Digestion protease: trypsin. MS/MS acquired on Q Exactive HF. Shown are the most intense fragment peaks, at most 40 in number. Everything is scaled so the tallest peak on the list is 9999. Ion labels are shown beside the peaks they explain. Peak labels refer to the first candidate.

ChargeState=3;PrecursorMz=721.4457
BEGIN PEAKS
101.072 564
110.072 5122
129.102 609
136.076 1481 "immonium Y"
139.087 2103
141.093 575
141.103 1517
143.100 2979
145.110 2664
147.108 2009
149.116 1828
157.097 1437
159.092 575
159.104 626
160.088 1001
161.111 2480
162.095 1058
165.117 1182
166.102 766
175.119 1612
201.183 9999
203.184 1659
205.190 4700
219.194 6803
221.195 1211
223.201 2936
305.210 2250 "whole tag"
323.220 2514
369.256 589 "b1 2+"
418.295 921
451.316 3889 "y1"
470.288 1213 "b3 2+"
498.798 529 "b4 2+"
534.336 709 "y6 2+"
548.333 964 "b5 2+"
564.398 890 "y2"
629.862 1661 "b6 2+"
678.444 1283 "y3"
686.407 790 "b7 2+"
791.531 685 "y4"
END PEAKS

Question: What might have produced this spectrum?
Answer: [iTRAQ8plex]-K[iTRAQ8plex]SDGVYIINLK[iTRAQ8plex]
Match confidence: confident